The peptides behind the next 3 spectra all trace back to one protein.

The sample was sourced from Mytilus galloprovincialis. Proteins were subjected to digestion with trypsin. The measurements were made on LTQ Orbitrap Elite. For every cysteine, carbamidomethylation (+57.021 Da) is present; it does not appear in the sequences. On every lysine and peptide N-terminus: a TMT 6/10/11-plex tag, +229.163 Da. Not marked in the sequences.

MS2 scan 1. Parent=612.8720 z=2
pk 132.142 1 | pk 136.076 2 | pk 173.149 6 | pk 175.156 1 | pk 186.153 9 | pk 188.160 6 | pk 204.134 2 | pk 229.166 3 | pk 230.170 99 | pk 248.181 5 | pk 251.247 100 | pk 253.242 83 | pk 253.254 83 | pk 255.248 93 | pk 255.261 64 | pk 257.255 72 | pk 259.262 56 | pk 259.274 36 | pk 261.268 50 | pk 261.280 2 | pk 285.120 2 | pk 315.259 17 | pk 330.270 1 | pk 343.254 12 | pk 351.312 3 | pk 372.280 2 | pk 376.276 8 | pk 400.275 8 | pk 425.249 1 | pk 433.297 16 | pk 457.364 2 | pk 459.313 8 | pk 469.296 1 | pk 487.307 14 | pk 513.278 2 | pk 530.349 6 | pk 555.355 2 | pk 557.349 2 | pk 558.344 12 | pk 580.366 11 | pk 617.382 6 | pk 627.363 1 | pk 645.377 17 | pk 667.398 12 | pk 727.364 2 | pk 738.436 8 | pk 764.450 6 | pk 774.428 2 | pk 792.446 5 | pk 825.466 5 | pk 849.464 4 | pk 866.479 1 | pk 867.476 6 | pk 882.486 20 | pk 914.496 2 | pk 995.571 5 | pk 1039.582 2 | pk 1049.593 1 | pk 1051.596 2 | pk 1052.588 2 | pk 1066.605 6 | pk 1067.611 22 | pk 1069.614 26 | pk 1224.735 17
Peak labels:
| m/z | ion |
|---|---|
| 230.170 | cleaved tag |
| 882.486 | y7+ |
| 315.259 | a1+ |
| 1224.735 | precursor+ |
| 645.377 | b5+ |
| 433.297 | y2+ |
| 487.307 | b3+ |
| 343.254 | b1+ |
| 667.398 | y4+ |
| 558.344 | b4+ |
| 580.366 | y3+ |
| 738.436 | y5+ |
| 376.276 | y1+ |
| 459.313 | a3+ |
| 400.275 | b2+ |
| 617.382 | a5+ |
| 530.349 | a4+ |
| 764.450 | a6+ |
| 825.466 | y6+ |
| 792.446 | b6+ |
| 849.464 | b7+ |
| 774.428 | b6-H2O+ |
| 372.280 | a2+ |
| 627.363 | b5-H2O+ |
| 469.296 | b3-H2O+ |
Peptide: LGSASFGK [0.99]

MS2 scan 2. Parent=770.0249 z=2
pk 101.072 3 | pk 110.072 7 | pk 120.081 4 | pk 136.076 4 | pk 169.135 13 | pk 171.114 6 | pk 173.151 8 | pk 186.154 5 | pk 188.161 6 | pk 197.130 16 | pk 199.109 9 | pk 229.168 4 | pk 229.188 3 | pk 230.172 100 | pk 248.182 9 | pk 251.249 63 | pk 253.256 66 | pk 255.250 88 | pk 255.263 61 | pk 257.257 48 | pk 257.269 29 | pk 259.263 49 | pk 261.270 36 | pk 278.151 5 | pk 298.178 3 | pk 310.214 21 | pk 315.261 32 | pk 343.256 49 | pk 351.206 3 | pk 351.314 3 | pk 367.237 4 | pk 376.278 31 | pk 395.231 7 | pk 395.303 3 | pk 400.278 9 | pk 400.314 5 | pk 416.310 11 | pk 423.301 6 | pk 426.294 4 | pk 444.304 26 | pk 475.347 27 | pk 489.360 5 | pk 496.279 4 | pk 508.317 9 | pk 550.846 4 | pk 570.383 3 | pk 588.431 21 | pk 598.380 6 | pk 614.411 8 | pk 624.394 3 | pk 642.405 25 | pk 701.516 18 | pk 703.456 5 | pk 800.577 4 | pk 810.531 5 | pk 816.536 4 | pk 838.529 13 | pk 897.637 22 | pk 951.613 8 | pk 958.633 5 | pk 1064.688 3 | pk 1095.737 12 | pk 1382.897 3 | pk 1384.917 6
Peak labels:
| m/z | ion |
|---|---|
| 230.172 | cleaved tag |
| 343.256 | b1+ |
| 315.261 | a1+ |
| 376.278 | y1+ |
| 475.347 | y2+ |
| 444.304 | b2+ |
| 642.405 | b4+ |
| 897.637 | y6+ |
| 588.431 | y3+ |
| 310.214 | internal PVL |
| 701.516 | y4+ |
| 838.529 | b6+ |
| 1095.737 | y8+ |
| 416.310 | a2+ |
| 508.317 | internal PTPVL |
| 951.613 | b7+ |
| 614.411 | a4+ |
| 395.231 | internal PTPV |
| 423.301 | internal PVLI |
| 810.531 | a6+ |
| 426.294 | b2-H2O+ |
| 1064.688 | b8+ |
| 298.178 | internal TPV |
| 624.394 | b4-H2O+ |
Peptide: LTPTPVLIVK [0.99]

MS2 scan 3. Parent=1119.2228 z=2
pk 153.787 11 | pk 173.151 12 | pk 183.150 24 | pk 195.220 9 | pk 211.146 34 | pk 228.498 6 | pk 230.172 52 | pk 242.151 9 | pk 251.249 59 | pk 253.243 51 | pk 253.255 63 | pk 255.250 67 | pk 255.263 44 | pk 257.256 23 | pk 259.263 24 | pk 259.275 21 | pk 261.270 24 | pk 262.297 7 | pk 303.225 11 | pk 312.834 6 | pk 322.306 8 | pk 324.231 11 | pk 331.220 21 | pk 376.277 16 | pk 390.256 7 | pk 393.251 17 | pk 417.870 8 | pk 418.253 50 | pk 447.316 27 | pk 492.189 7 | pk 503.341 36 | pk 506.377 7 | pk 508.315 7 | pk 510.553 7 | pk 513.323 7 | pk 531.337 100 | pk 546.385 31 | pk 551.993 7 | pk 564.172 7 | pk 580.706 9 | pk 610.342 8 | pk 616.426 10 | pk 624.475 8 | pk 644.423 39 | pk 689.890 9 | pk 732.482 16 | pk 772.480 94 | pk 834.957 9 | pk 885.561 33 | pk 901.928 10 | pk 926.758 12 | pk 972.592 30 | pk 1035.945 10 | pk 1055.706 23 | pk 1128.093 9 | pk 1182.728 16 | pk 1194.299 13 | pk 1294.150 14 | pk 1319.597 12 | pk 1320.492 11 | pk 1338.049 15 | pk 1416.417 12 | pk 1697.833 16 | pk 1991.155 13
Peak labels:
| m/z | ion |
|---|---|
| 531.337 | b3+ |
| 772.480 | b5+ |
| 230.172 | cleaved tag |
| 418.253 | b2+ |
| 644.423 | b4+ |
| 503.341 | a3+ |
| 211.146 | internal PL |
| 885.561 | b6+ |
| 546.385 | y3+ |
| 972.592 | b7+ |
| 447.316 | y2+ |
| 183.150 | internal PL-CO |
| 1055.706 | y8+ |
| 331.220 | b1+ |
| 376.277 | y1+ |
| 1182.728 | b9+ |
| 732.482 | y5+ |
| 303.225 | a1+ |
| 324.231 | internal LPL |
| 616.426 | a4+ |
| 242.151 | internal IQ |
| 513.323 | b3-H2O+ |
| 390.256 | a2+ |
Peptide: TSIIQLSPLPLLSVVAK [0.99]

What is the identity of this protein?
Obscurin-RhoGEF (MGAL_10B050380, A0A8B6D3Z8).